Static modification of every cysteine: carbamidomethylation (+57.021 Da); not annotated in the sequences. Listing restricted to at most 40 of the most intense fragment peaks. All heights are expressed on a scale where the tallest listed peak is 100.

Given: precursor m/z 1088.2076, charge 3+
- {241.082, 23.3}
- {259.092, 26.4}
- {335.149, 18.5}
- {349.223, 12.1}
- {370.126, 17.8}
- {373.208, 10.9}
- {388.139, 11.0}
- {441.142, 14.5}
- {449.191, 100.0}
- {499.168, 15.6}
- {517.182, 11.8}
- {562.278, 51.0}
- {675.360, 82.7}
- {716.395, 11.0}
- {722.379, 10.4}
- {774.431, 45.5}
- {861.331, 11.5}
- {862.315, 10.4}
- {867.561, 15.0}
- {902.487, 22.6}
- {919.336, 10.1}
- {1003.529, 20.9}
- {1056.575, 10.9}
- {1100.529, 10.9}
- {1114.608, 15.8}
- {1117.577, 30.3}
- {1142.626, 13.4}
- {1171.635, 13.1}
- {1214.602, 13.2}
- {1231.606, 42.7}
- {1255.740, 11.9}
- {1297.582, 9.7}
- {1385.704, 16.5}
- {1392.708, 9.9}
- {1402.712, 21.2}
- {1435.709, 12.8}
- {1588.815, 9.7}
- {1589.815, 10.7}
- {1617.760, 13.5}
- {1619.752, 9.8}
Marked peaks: 241.082 b2-H2O, 259.092 b2, 335.149 y2, 370.126 b3-H2O, 388.139 b3, 449.191 y3, 499.168 b4-H2O, 517.182 b4, 562.278 y4, 675.360 y5, 774.431 y6, 861.331 b7-H2O, 862.315 b7-NH3, 902.487 y7, 919.336 b8-NH3, 1003.529 y8, 1117.577 y9, 1214.602 y10-NH3, 1231.606 y10, 1385.704 y11-NH3, 1402.712 y11, 1588.815 y13, 1589.815 y13 M+1
Putative peptide: EEEEFNTGPLSVLTQSVK[Carbamyl]NNTQVLINCR
Estimated probability: 0.99
Calculated monoisotopic mass: 3261.5936 Da | Precursor error: +2.3 ppm | Source protein: Small nuclear ribonucleoprotein Sm D2 (SNRPD2, P62316) | Location: 20-47 | Stretches of unproven order: F5-Q15, S16-V17, C27-R28

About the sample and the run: Sample from Homo sapiens. Experimental condition: strain: LoVo. Protease for the digest: trypsin. Precursors were fragmented using HCD.